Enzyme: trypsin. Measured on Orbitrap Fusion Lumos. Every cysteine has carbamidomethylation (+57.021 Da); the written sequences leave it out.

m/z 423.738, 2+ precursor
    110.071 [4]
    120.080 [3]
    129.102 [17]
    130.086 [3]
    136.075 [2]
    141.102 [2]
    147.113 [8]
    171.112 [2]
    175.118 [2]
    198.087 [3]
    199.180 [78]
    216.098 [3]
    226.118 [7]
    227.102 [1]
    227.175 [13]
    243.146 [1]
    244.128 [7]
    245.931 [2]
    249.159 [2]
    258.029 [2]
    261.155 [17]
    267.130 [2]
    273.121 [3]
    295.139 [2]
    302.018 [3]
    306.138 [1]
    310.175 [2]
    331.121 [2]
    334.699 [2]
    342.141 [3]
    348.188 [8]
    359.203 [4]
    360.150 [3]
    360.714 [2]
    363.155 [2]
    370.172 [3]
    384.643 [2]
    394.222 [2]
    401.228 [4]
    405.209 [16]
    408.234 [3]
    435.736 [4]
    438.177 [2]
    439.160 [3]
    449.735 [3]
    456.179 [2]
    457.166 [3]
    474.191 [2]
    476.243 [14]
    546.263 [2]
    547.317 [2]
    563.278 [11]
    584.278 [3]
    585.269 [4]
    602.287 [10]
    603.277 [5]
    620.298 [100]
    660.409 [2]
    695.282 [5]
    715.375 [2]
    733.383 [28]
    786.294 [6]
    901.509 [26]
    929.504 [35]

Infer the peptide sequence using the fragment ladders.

Neutral precursor mass: 845.461 Da, from m/z 423.738 at charge 2+.

y series, reading in from the C-terminus, initial value water plus a proton (19.018):
y1 147.113: +128.095 = K
y2 261.155: +114.042 = N
y3 348.188: +87.033 = S
y4 405.209: +57.021 = G
y5 476.243: +71.034 = A
y6 563.278: +87.035 = S
y7 620.298: +57.020 = G
y8 733.383: +113.085 = L/I
Spacing between the final y ion and MH+: 113.09 = L/I

This spectrum was matched to LLGSAGSNK, which has a computed mass of 845.461 Da. These steps cannot tell L from I.

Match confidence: 99%
Peak labels: 620.298 [y7] | 199.180 [a2] | 733.383 [y8] | 129.102 [y1-H2O] | 261.155 [y2] | 405.209 [y4] | 476.243 [y5] | 227.175 [b2] | 563.278 [y6] | 602.287 [y7-H2O] | 147.113 [y1] | 348.188 [y3] | 244.128 [y2-NH3] | 603.277 [y7-NH3] | 130.086 [y1-NH3] | 216.098 [internal GSA] | 198.087 [internal GSA-H2O] | 273.121 [internal GSAG] | 715.375 [y8-H2O] | 171.112 [internal LG] | 243.146 [y2-H2O]